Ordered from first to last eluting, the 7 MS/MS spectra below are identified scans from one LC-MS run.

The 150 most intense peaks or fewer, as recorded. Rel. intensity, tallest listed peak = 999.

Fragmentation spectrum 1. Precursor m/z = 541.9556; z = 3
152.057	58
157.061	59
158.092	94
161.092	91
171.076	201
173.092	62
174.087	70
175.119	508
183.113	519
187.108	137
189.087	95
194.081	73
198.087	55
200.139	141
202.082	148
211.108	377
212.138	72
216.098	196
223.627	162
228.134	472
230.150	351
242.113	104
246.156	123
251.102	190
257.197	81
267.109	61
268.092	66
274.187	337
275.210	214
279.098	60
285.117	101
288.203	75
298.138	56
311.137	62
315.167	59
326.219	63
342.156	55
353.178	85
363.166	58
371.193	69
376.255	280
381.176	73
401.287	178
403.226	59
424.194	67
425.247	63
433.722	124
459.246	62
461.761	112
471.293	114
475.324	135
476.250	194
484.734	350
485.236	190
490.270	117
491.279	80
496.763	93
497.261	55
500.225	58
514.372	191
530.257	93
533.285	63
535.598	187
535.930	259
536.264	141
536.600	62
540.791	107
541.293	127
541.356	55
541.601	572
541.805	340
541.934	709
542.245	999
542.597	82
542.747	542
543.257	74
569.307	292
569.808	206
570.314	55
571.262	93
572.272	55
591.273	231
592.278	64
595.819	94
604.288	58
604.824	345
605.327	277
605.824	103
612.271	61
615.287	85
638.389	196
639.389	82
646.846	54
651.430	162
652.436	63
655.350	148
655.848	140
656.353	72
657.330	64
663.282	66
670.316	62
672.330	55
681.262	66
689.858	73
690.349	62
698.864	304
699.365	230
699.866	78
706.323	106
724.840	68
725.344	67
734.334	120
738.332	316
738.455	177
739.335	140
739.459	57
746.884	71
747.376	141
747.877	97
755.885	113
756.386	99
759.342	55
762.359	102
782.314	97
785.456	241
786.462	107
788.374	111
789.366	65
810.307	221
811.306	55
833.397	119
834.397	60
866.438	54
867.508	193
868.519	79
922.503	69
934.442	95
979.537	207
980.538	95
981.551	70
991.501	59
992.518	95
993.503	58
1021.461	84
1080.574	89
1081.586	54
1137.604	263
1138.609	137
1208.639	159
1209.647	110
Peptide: LNSTAGTGHFYVTKK (prob. 99%)
Modified residues: none
Mass error: +2.0 ppm
Bond coverage: 13 of 14
Marked peaks:
y2: 275.210
y3: 376.255
y4: 475.324
y5: 638.389
y6: 785.456
y7^2+: 461.761
y8: 979.537
y8^2+: 490.270
y9: 1080.574
y10: 1137.604
y10^2+: 569.307
y11: 1208.639
y11^2+: 604.824
y12^2+: 655.350
y13^2+: 698.864
y14^2+: 755.885
b2: 228.134
b3: 315.167
y2-H2O: 257.197
y11-H2O^2+: 595.819
y13-H2O^2+: 689.858
y13-NH3^2+: 690.349
y14-H2O^2+: 746.884
y14-NH3^2+: 747.376
b2-NH3: 211.108
b3-NH3: 298.138
b10-H2O^2+: 484.734
a2: 200.139
internal-GTG-H2O: 198.087
internal-GTG: 216.098
internal-GHF: 342.156
b10-H2O^2+ iso1: 485.236
y10^2+ iso1: 569.808
y10^2+ iso2: 570.314
y11^2+ iso1: 605.327
y11^2+ iso2: 605.824
y5 iso1: 639.389
y12^2+ iso1: 655.848
y12^2+ iso2: 656.353
y13^2+ iso1: 699.365
y13^2+ iso2: 699.866
y14-NH3^2+ iso1: 747.877
y14^2+ iso1: 756.386
y6 iso1: 786.462
y8 iso1: 980.538
y9 iso1: 1081.586
y10 iso1: 1138.609
y11 iso1: 1209.647

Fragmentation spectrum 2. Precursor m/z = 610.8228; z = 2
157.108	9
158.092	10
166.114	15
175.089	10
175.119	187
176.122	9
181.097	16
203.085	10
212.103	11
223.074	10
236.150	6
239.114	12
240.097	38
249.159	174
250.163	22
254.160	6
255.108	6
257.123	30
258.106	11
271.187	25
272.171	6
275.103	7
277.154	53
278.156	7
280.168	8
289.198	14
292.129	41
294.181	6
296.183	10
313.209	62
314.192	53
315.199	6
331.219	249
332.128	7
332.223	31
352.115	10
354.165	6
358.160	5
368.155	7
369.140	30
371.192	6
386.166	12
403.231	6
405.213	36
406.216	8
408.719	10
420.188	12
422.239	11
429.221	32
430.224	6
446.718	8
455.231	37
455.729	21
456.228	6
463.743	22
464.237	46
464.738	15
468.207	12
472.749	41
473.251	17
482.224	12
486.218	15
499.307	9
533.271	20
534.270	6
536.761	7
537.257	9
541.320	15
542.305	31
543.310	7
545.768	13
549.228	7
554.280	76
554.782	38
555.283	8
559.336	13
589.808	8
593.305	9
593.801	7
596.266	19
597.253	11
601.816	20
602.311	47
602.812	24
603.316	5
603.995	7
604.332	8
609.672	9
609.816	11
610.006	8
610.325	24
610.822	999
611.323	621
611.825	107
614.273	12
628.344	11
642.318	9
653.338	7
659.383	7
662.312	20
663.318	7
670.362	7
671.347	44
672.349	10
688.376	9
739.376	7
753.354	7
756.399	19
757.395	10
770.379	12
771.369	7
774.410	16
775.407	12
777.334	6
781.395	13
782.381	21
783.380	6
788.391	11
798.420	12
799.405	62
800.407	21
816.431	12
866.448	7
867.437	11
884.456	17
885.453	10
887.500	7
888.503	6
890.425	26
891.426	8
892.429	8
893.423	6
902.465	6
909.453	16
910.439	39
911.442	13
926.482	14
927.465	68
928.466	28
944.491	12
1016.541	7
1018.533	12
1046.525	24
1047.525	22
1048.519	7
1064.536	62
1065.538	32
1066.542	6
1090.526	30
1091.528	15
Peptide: LYQQELDRR (prob. 99%)
Modified residues: none
Mass error: +0.1 ppm
Bond coverage: 7 of 8
Marked peaks:
y1: 175.119
y2: 331.219
y4: 559.336
y4^2+: 280.168
y5: 688.376
y6: 816.431
y6^2+: 408.719
y7: 944.491
y7^2+: 472.749
y8^2+: 554.280
b2: 277.154
b3: 405.213
b4: 533.271
b5: 662.312
b7: 890.425
b8: 1046.525
y1-H2O: 157.108
y1-NH3: 158.092
y2-H2O: 313.209
y2-NH3: 314.192
y3-NH3: 429.221
y4-H2O: 541.320
y4-NH3: 542.305
y5-H2O: 670.362
y5-NH3: 671.347
y6-H2O: 798.420
y6-NH3: 799.405
y7-H2O: 926.482
y7-NH3: 927.465
y7-H2O^2+: 463.743
y7-NH3^2+: 464.237
y8-NH3: 1090.526
y8-NH3^2+: 545.768
a2: 249.159
a8: 1018.533
p-H2O^2+: 601.816
p-NH3^2+: 602.311
p^2+: 610.822
internal-QE-H2O: 240.097
internal-QQ: 257.123
internal-QE: 258.106
internal-YQ: 292.129
internal-ELD: 358.160
internal-QQE-H2O: 368.155
internal-QEL: 371.192
internal-QQE: 386.166
internal-YQQ: 420.188
internal-QELD: 486.218
internal-YQQE: 549.228
y1 iso1: 176.122
a2 iso1: 250.163
b2 iso1: 278.156
y2 iso1: 332.223
b3 iso1: 406.216
y3-NH3 iso1: 430.224
y7-NH3^2+ iso1: 464.738
y7^2+ iso1: 473.251
b4 iso1: 534.270
y4-NH3 iso1: 543.310
y8^2+ iso1: 554.782
y8^2+ iso2: 555.283
p-NH3^2+ iso1: 602.812
p-NH3^2+ iso2: 603.316
p^2+ iso1: 611.323
p^2+ iso2: 611.825
b5 iso1: 663.318
y5-NH3 iso1: 672.349
y6-NH3 iso1: 800.407
b7 iso1: 891.426
b7 iso2: 892.429
y7-NH3 iso1: 928.466
b8 iso1: 1047.525
y8-NH3 iso1: 1091.528
Probable co-eluting peptide: MAELDEQVRK/2 at m/z 609.81, with b2 203.085, b3 332.128, y5 659.383, y6 774.410, y7 887.500, y8 1016.541

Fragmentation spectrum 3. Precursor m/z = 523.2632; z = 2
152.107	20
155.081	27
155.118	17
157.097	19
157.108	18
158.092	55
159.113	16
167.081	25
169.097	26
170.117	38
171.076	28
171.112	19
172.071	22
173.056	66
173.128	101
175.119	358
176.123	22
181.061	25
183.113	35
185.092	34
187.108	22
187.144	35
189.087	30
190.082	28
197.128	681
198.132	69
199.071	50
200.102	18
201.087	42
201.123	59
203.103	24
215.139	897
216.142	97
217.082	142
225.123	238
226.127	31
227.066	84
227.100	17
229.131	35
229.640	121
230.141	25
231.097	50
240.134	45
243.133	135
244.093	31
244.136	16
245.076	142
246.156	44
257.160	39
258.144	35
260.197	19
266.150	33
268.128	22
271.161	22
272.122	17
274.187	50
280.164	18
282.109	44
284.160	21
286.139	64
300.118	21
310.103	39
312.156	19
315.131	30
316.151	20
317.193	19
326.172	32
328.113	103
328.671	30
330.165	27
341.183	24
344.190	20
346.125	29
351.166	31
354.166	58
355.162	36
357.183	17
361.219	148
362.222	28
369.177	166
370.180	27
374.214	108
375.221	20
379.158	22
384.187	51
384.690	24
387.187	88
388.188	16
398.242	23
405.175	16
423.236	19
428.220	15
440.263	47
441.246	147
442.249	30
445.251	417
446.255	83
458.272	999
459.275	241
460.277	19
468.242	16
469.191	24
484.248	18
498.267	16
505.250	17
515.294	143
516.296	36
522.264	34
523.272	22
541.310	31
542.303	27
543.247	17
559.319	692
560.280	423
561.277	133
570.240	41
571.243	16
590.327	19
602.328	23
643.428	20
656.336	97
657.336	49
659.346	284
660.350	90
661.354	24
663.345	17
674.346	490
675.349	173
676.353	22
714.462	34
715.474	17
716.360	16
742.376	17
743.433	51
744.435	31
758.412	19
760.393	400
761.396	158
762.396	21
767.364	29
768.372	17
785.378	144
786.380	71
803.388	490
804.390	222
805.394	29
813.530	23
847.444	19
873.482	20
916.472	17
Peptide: GDITVDAGAAR (prob. 90%)
Modified residues: none
Mass error: -7.8 ppm
Bond coverage: 9 of 10
Marked peaks:
y1: 175.119
y2: 246.156
y3: 317.193
y4: 374.214
y5: 445.251
y6: 560.280
y7: 659.346
y8: 760.393
y9: 873.482
b2: 173.056
b3: 286.139
b4: 387.187
y1-H2O: 157.108
y1-NH3: 158.092
y2-NH3: 229.131
y5-NH3: 428.220
y6-NH3: 543.247
b3-H2O: 268.128
b4-H2O: 369.177
b5-H2O: 468.242
a3: 258.144
internal-AGA: 200.102
internal-DAG: 244.093
internal-DIT-H2O: 312.156
internal-DAGA: 315.131
internal-TVD: 316.151
internal-DIT: 330.165
y1 iso1: 176.123
b4-H2O iso1: 370.180
y4 iso1: 375.221
b4 iso1: 388.188
y5 iso1: 446.255
y7 iso1: 660.350
y7 iso2: 661.354
y8 iso1: 761.396
y8 iso2: 762.396
Probable co-eluting peptide: ELEDTPSVR/2 at m/z 523.26, with b2 243.133, y2 274.187, y3 361.219, y4 458.272, y5 559.319, y6 674.346, y7 803.388, y8 916.472

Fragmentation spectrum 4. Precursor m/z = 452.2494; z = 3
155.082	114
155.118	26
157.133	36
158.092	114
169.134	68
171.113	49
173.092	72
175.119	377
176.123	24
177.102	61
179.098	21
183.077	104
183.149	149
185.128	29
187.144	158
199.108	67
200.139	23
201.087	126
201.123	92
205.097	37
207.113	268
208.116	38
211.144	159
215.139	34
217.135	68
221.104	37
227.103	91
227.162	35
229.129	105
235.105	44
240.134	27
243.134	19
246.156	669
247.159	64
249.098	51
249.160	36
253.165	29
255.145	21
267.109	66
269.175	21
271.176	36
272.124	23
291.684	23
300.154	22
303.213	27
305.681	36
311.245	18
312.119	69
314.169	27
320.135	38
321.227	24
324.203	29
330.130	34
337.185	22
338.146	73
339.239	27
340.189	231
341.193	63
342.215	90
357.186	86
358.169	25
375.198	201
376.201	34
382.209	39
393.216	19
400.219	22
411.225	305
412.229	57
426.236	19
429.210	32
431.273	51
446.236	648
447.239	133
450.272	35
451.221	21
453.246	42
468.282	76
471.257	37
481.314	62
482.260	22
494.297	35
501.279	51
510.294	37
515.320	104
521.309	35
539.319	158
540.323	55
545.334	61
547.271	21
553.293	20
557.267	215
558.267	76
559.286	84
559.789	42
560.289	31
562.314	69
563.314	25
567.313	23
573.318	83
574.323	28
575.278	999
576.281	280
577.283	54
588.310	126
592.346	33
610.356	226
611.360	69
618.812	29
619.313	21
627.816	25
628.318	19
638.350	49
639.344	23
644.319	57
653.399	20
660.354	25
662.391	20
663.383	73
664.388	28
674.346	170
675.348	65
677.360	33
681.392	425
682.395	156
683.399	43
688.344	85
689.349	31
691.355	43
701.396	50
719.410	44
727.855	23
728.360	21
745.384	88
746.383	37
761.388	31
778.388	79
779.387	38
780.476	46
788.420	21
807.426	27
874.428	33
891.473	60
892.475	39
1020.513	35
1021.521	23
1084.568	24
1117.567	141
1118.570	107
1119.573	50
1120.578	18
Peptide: AAKPLEAVEAEAR (prob. 99%)
Modified residues: none
Mass error: +0.8 ppm
Bond coverage: 9 of 12
Marked peaks:
y1: 175.119
y2: 246.156
y3: 375.198
y4: 446.236
y5: 575.278
y6: 674.346
y7: 745.384
y8: 874.428
y10: 1084.568
b3: 271.176
b5: 481.314
b6: 610.356
b6^2+: 305.681
b7: 681.392
y1-NH3: 158.092
y2-NH3: 229.129
y3-H2O: 357.186
y3-NH3: 358.169
y3-H2O^2+: 179.098
y4-NH3: 429.210
y5-H2O: 557.267
b3-H2O: 253.165
b6-H2O: 592.346
b7-H2O: 663.383
b10-NH3^2+: 482.260
a7: 653.399
internal-AV: 171.113
internal-EA-CO: 173.092
internal-EA-H2O: 183.077
internal-PL-CO: 183.149
internal-AK: 200.139
internal-EA: 201.087
internal-PL: 211.144
internal-LE-CO: 215.139
internal-LE: 243.134
internal-AEA: 272.124
internal-EAV: 300.154
internal-EAE-H2O: 312.119
internal-LEA: 314.169
internal-EAE: 330.130
internal-KPL: 339.239
internal-PLE: 340.189
internal-PLEA: 411.225
internal-KPLE: 468.282
internal-PLEAV: 510.294
y1 iso1: 176.123
y2 iso1: 247.159
internal-PLE iso1: 341.193
y3 iso1: 376.201
internal-PLEA iso1: 412.229
y4 iso1: 447.239
y5-H2O iso1: 558.267
y5 iso1: 576.281
y5 iso2: 577.283
b6 iso1: 611.360
b7-H2O iso1: 664.388
y6 iso1: 675.348
b7 iso1: 682.395
b7 iso2: 683.399
y7 iso1: 746.383

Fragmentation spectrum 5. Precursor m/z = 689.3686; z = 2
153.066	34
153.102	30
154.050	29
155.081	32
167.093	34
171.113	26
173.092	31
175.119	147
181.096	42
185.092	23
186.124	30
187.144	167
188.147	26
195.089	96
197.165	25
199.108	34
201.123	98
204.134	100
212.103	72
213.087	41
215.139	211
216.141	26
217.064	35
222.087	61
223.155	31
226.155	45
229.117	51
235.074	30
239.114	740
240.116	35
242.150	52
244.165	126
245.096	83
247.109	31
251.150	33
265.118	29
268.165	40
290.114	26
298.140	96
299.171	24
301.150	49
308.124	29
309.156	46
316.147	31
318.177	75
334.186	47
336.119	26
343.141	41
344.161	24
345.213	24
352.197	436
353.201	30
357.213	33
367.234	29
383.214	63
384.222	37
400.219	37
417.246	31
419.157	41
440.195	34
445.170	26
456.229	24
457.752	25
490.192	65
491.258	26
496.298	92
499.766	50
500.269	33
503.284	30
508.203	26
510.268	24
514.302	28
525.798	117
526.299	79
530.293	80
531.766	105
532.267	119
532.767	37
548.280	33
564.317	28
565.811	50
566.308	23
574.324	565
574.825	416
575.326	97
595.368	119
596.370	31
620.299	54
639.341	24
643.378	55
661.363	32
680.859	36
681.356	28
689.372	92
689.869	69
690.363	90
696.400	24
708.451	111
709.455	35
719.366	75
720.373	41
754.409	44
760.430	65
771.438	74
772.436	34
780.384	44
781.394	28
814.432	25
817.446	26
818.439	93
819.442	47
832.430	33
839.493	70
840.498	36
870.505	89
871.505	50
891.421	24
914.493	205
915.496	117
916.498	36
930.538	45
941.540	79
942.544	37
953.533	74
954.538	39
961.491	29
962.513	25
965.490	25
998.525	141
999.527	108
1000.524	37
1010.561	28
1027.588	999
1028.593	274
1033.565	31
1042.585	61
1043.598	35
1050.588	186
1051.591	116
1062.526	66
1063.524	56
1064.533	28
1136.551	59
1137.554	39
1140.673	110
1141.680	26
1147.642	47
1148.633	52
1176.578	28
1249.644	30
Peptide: KLDIQSEFVNGK (prob. 90%)
Modified residues: none
Mass error: -5.3 ppm
Bond coverage: 8 of 11
Marked peaks:
y2: 204.134
y3: 318.177
y4: 417.246
y5: 564.317
y7: 780.384
y10: 1136.551
y11: 1249.644
b3: 357.213
b7: 814.432
b8: 961.491
y2-H2O: 186.124
y3-NH3: 301.150
y4-NH3: 400.219
y8-NH3: 891.421
p-NH3^2+: 680.859
p^2+: 689.372
p-NH3^2+ iso1: 681.356
p^2+ iso1: 689.869
y7 iso1: 781.394
y10 iso1: 1137.554
Probable co-eluting peptide: DGYTAVQLGAGTPK/2 at m/z 689.35, with y2 244.165, b3 336.119, y3 345.213, b5 508.203, y6 530.293, y7 643.378, y8 771.438, y9 870.505, y10 941.540, y11 1042.585

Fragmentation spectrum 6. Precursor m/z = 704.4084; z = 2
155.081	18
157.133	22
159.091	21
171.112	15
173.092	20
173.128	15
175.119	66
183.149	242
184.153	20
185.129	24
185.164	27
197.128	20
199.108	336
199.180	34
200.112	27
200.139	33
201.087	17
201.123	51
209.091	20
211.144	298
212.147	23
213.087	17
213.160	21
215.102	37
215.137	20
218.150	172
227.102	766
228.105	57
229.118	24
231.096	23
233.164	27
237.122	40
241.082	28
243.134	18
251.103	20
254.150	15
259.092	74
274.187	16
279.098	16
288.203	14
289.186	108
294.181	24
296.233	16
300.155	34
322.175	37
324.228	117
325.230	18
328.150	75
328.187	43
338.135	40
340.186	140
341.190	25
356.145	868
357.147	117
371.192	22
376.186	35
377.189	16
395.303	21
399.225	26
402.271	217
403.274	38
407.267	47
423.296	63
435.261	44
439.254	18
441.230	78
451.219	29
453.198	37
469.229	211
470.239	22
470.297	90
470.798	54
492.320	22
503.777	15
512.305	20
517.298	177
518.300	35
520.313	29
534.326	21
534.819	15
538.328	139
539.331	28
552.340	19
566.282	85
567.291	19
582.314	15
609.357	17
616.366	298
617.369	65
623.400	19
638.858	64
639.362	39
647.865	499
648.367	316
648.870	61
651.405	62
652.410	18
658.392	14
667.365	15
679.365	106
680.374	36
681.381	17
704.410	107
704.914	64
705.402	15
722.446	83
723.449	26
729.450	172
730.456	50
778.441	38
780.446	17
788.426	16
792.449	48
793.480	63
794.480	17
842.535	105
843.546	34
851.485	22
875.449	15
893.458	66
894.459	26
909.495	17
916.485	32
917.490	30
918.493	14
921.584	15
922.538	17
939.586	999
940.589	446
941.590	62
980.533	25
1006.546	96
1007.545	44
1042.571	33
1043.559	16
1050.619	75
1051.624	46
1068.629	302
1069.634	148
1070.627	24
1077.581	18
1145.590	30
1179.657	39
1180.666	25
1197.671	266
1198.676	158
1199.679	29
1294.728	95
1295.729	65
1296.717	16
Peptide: IPEEPLIVDLAAK (prob. 99%)
Modified residues: none
Mass error: +0.1 ppm
Bond coverage: 11 of 12
Marked peaks:
y2: 218.150
y3: 289.186
y4: 402.271
y5: 517.298
y6: 616.366
y7: 729.450
y8: 842.535
y9: 939.586
y9^2+: 470.297
y10: 1068.629
y10^2+: 534.819
y11: 1197.671
y12: 1294.728
y12^2+: 647.865
b2: 211.144
b3: 340.186
b4: 469.229
b5: 566.282
b6: 679.365
b7: 792.449
b9: 1006.546
y2-H2O: 200.139
y2-NH3: 201.123
y9-H2O: 921.584
y10-H2O: 1050.619
y11-H2O: 1179.657
y12-H2O^2+: 638.858
b3-H2O: 322.175
b4-H2O: 451.219
a2: 183.149
p^2+: 704.410
internal-LA-CO: 157.133
internal-LA: 185.129
internal-IV-CO: 185.164
internal-PE-CO: 199.108
internal-PE-H2O: 209.091
internal-IV: 213.160
internal-VD: 215.102
internal-PE: 227.102
internal-DL: 229.118
internal-EE-CO: 231.096
internal-EE-H2O: 241.082
internal-EE: 259.092
internal-DLA: 300.155
internal-PLI: 324.228
internal-IVD: 328.187
internal-PEE-H2O: 338.135
internal-PEE: 356.145
internal-DLAA: 371.192
internal-VDLA: 399.225
internal-PLIV: 423.296
internal-PEEP: 453.198
internal-PLIVDL: 651.405
a2 iso1: 184.153
internal-PE-CO iso1: 200.112
b2 iso1: 212.147
internal-PE iso1: 228.105
internal-PLI iso1: 325.230
b3 iso1: 341.190
internal-PEE iso1: 357.147
y4 iso1: 403.274
y9^2+ iso1: 470.798
y5 iso1: 518.300
y6 iso1: 617.369
y12-H2O^2+ iso1: 639.362
y12^2+ iso1: 648.367
y12^2+ iso2: 648.870
internal-PLIVDL iso1: 652.410
b6 iso1: 680.374
b6 iso2: 681.381
p^2+ iso1: 704.914
y7 iso1: 730.456
y8 iso1: 843.546
y9 iso1: 940.589
y9 iso2: 941.590
b9 iso1: 1007.545
y10-H2O iso1: 1051.624
y10 iso1: 1069.634
y11-H2O iso1: 1180.666
y11 iso1: 1198.676
y11 iso2: 1199.679
y12 iso1: 1295.729

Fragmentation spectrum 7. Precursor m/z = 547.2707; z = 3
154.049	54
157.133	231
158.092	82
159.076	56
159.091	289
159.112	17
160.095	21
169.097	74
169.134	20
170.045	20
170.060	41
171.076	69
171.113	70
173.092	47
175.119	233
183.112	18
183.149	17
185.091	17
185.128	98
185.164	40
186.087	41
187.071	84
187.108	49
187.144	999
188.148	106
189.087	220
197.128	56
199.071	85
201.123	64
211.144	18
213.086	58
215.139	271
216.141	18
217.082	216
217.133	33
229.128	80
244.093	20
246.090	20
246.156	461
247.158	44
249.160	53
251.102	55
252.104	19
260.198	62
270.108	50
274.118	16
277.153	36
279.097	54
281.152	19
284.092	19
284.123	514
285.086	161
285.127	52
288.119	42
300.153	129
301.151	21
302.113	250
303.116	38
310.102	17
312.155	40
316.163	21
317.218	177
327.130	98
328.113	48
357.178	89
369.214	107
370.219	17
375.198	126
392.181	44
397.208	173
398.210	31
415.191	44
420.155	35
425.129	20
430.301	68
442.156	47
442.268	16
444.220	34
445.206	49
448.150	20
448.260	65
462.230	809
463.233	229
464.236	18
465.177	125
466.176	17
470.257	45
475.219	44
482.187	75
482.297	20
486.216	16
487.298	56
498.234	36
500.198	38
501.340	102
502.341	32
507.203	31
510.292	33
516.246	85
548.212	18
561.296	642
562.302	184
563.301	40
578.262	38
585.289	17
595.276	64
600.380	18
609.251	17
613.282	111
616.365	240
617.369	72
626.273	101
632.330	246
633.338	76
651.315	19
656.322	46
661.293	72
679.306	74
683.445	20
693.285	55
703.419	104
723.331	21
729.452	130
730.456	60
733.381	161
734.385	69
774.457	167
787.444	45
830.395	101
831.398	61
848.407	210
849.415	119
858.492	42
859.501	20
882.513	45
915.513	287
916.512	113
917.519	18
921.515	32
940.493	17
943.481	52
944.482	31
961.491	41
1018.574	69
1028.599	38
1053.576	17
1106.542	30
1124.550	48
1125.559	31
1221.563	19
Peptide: TIWDYLDTAVSEAR (prob. 99%)
Modified residues: none
Mass error: +0.8 ppm
Bond coverage: 11 of 13
Marked peaks:
y1: 175.119
y2: 246.156
y3: 375.198
y4: 462.230
y5: 561.296
y5^2+: 281.152
y6: 632.330
y7: 733.381
y8: 848.407
y9: 961.491
y10: 1124.550
b2: 215.139
b4: 516.246
b5: 679.306
y1-NH3: 158.092
y2-NH3: 229.128
y4-H2O: 444.220
y4-NH3: 445.206
y8-H2O: 830.395
y9-H2O: 943.481
y10-H2O: 1106.542
y11-H2O: 1221.563
b2-H2O: 197.128
b4-H2O: 498.234
b5-H2O: 661.293
a2: 187.144
a5: 651.315
internal-VS-CO: 159.112
internal-VS-H2O: 169.097
internal-AV: 171.113
internal-TA: 173.092
internal-VS: 187.108
internal-DT-CO: 189.087
internal-DT-H2O: 199.071
internal-DT: 217.082
internal-YL-CO: 249.160
internal-DY-CO: 251.102
internal-DTA-H2O: 270.108
internal-WD-CO: 274.118
internal-YL: 277.153
internal-DY: 279.097
internal-DTA: 288.119
internal-WD: 302.113
internal-DYL: 392.181
internal-WDY: 465.177
internal-DYLD: 507.203
internal-IWDY: 578.262
imm. W: 159.091
imm. W iso1: 160.095
a2 iso1: 188.148
b2 iso1: 216.141
y2 iso1: 247.158
internal-DY-CO iso1: 252.104
internal-WD iso1: 303.116
y4 iso1: 463.233
y4 iso2: 464.236
internal-WDY iso1: 466.176
y5 iso1: 562.302
y5 iso2: 563.301
y6 iso1: 633.338
y7 iso1: 734.385
y8-H2O iso1: 831.398
y8 iso1: 849.415
y9-H2O iso1: 944.482
y10 iso1: 1125.559

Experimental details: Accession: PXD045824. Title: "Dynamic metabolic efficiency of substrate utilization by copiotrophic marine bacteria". Species listed for the study: Alteromonas macleodii and Ruegeria pomeroyi DSS-3. Sample conditions: strain: DSS-3; material: cells; medium: glucose + acetate. Proteolysis was carried out with trypsin. The measurements were made on Orbitrap Fusion.